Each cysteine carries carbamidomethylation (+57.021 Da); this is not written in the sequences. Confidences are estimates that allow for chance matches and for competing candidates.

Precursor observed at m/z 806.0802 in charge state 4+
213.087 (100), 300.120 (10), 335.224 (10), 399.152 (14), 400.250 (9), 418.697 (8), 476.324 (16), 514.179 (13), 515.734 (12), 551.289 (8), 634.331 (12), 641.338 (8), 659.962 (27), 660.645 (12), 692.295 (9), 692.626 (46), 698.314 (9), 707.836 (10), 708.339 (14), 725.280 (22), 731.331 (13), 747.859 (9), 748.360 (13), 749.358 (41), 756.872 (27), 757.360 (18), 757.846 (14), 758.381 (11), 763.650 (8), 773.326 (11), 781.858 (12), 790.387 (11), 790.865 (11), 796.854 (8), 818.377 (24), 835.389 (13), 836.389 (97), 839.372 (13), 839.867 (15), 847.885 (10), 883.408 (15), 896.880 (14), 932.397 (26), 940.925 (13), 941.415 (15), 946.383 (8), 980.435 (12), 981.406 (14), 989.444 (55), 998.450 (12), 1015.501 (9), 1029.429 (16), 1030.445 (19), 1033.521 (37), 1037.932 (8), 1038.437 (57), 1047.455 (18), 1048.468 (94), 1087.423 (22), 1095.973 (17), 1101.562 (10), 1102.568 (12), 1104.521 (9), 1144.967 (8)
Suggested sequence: K(+4.03)GLNGCDSPDPDADDS(+79.97)VGHS(+79.97)PESEDK(+4.03)YR(+6.02)
Conf.: highly likely
Mods: a SILAC label on K1, phosphorylation on S16, phosphorylation on S20, a SILAC label on K26 and a heavy SILAC label on R28; Calculated mass: 3220.2877 Da; Share of listed intensity explained: 49%; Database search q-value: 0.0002; From protein: Myocyte-specific enhancer factor 2C (MEF2C, Q06413); Location: 91-118
Assigned peaks:
m/z 476.324: y3
m/z 1033.521: y8
m/z 1087.423: y18++
m/z 725.280: y18+++
m/z 634.331: b6
m/z 749.358: b7
m/z 836.389: b8
m/z 418.697: b8++
m/z 1048.468: b10
m/z 896.880: y15-H3PO4++
m/z 932.397: y16-H3PO4++
m/z 1038.437: y18-H3PO4++
m/z 400.250: b4-NH3
m/z 818.377: b8-H2O
m/z 515.734: b10-H2O++
m/z 213.087: internal PD
m/z 300.120: internal DSP
m/z 399.152: internal DPDA
m/z 514.179: internal PDADD

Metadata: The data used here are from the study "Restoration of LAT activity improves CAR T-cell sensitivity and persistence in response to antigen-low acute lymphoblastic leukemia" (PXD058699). In terms of species, the sample is from Homo sapiens. Recorded for this sample: strain: Jurkat (CD22BBz CAR clone) co-incubated with NALM6; material: cells; time: 15 min co-incubation; extract: phosphopeptides (TiO2 and Fe-NTA enrichment); fraction: high pH fraction 6. Cleaved with trypsin. Acquisition details: instrument Q Exactive HF-X, fragmentation HCD.